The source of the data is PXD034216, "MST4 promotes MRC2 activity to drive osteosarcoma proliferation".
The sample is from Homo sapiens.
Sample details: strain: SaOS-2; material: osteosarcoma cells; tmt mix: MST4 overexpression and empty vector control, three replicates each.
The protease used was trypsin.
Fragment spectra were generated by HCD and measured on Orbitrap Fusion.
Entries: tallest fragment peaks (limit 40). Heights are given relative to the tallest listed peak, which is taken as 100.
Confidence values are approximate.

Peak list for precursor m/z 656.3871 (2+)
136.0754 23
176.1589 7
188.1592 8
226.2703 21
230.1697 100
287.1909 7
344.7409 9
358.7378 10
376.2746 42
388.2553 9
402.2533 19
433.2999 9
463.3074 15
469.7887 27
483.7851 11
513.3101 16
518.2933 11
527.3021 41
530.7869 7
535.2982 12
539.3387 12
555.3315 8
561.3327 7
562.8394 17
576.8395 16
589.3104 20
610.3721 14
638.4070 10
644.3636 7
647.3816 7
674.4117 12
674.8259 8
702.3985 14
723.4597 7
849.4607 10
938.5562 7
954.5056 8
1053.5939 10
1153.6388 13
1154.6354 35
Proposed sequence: [TMT6plex]-GSTNLFSK[TMT6plex] (0.90); [TMT6plex]-GASGSIFSK[TMT6plex] (0.05)
The fragments do not clearly separate these candidates.
Cleavages seen: 6 of 7
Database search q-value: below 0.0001
Protein's organism: Homo sapiens
Fragment matches under the best match:
230.1697 → cleaved tag
376.2746 → y(1)
589.3104 → b(4)
463.3074 → y(2)
610.3721 → y(3)
702.3985 → b(5)
849.4607 → b(6)
938.5562 → y(6)
723.4597 → y(4)
647.3816 → p-H2O²⁺
287.1909 → b(1)